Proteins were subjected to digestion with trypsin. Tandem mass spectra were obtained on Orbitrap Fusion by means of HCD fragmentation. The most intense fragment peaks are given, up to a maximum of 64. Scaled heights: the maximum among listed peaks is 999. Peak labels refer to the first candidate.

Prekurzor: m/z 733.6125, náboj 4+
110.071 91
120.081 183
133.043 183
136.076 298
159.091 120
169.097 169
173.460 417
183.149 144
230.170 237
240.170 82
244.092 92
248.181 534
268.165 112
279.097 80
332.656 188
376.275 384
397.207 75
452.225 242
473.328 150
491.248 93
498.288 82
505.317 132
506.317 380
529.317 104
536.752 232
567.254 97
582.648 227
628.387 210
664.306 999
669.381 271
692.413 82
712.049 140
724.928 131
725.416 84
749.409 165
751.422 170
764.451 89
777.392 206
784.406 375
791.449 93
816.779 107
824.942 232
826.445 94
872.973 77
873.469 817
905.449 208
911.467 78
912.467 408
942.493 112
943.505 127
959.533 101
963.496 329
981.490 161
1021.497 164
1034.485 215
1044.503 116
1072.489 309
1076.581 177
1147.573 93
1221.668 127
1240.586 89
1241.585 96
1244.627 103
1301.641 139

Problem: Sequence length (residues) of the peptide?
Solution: A total of 23 residues.

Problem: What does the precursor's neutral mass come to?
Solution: 2930.421 Da, found by subtracting 1.00728 from the m/z and multiplying the difference by 4.

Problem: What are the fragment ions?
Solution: 452.225 (y3), 567.254 (y4), 664.306 (y5), 332.656 (y5(2+)), 777.392 (y6), 905.449 (y7), 1034.485 (y8), 1147.573 (y9), 1244.627 (y10), 1301.641 (y11), 506.317 (b2), 669.381 (b3), 784.406 (b4), 912.467 (b5), 1072.489 (b6), 1240.586 (b8), 1044.503 (a6), 268.165 (internal PAV), 397.207 (internal GPIE), 133.043 (Imm-C(cam)), 136.076 (Imm-Y), 230.170 (intact tag), 1241.585 (b8 13C)

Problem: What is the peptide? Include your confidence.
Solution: (tmt)-YIYDQC(cam)PAVAGYGPIEQLPDYNR (0.99)

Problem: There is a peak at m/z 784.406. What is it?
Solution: The ion observed at m/z 784.406 is b4. It represents the first 4 residues (YIYD), charge 1+.

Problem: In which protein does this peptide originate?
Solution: Cytochrome b-c1 complex subunit 1, mitochondrial (UQCRC1, P31930), residues 448 to 470.

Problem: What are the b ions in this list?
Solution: b2, b3, b4, b5, b6 and b8.